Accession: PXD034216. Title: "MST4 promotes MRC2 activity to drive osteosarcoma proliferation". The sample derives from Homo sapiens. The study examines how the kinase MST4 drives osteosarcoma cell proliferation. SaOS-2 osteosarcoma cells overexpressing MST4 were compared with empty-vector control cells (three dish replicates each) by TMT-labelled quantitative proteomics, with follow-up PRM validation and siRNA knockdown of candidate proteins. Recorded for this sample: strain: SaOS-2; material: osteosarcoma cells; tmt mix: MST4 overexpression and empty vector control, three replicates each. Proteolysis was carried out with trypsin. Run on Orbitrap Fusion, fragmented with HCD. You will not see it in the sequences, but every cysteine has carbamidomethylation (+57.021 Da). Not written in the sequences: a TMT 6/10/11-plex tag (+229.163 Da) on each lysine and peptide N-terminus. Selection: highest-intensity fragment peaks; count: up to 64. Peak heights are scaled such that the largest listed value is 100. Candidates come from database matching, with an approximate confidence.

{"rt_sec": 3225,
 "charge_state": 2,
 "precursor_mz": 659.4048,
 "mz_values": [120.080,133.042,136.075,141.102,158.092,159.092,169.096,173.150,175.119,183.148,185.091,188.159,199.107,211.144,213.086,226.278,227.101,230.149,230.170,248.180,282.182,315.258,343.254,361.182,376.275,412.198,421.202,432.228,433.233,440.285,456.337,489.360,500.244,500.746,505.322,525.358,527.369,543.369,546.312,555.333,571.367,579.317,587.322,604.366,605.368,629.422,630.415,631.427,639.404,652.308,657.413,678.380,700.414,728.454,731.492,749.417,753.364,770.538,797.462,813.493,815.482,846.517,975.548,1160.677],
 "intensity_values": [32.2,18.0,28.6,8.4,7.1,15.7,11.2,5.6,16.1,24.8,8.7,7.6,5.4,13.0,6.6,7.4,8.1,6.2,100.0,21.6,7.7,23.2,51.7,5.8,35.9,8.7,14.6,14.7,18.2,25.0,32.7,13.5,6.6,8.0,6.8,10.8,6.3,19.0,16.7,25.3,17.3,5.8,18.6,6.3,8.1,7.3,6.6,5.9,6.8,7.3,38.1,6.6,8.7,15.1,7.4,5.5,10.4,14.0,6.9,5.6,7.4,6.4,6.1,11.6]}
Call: LEDLLEK (weak); or ILDELEK (very weak); or LEDLELK (very weak)
More than one sequence is compatible with the scan.
Annotation (best match): 230.170 [tag ion] | 315.258 [a1] | 343.254 [b1] | 376.275 [y1] | 505.322 [y2] | 587.322 [b3] | 700.414 [b4] | 731.492 [y4] | 813.493 [b5] | 846.517 [y5] | 975.548 [y6]